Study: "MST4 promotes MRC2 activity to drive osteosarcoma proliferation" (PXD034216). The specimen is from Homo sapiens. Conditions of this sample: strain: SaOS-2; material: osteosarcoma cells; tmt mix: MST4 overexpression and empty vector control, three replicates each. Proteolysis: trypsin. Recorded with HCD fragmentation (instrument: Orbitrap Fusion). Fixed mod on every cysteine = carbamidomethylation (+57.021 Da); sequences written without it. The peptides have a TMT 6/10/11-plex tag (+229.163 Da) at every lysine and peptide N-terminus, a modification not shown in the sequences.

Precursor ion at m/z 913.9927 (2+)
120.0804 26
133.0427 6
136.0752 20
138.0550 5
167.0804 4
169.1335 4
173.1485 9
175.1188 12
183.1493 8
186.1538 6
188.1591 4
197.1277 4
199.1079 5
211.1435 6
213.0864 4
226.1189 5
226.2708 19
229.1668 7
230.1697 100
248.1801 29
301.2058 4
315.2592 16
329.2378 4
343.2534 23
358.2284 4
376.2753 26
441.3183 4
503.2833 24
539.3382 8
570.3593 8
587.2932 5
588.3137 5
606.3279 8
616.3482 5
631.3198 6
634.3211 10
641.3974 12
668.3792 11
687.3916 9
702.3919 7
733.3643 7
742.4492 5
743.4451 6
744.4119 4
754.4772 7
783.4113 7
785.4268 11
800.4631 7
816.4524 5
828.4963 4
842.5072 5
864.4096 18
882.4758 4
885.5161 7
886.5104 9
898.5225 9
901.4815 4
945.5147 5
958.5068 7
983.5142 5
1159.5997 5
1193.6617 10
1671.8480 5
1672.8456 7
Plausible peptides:
1. ICMPLTVDEYK: 99%
PTMs: only the fixed ones
Molecular formula: C76[13C]8H137N15[15N]2O23S2
Monoisotopic mass: 1825.9724 Da
Share of listed intensity explained: 45%
Backbone bonds with an ion: 9 of 10
Source protein: Cytoplasmic phosphatidylinositol transfer protein 1 (PITPNC1, Q9UKF7)
Order taken from the database: P4-L5
Peak identities:
120.0804 26 unknown
133.0427 6 imm C(cam)
136.0752 20 imm Y
138.0550 5 unknown
167.0804 4 unknown
169.1335 4 unknown
173.1485 9 unknown
175.1188 12 unknown
183.1493 8 unknown
186.1538 6 unknown
188.1591 4 unknown
197.1277 4 unknown
199.1079 5 unknown
211.1435 6 unknown
213.0864 4 unknown
226.1189 5 unknown
226.2708 19 unknown
229.1668 7 unknown
230.1697 100 intact tag
248.1801 29 unknown
301.2058 4 unknown
315.2592 16 a1
329.2378 4 unknown
343.2534 23 b1
358.2284 4 unknown
376.2753 26 y1
441.3183 4 unknown
503.2833 24 b2
539.3382 8 y2
570.3593 8 unknown
587.2932 5 unknown
588.3137 5 unknown
606.3279 8 a3
616.3482 5 unknown
631.3198 6 unknown
634.3211 10 b3
641.3974 12 unknown
668.3792 11 y3
687.3916 9 unknown
702.3919 7 unknown
733.3643 7 unknown
742.4492 5 unknown
743.4451 6 unknown
744.4119 4 unknown
754.4772 7 unknown
783.4113 7 y4
785.4268 11 unknown
800.4631 7 unknown
816.4524 5 unknown
828.4963 4 unknown
842.5072 5 unknown
864.4096 18 unknown
882.4758 4 y5
885.5161 7 unknown
886.5104 9 unknown
898.5225 9 unknown
901.4815 4 unknown
945.5147 5 b6
958.5068 7 unknown
983.5142 5 y6
1159.5997 5 b8
1193.6617 10 y8
1671.8480 5 unknown
1672.8456 7 unknown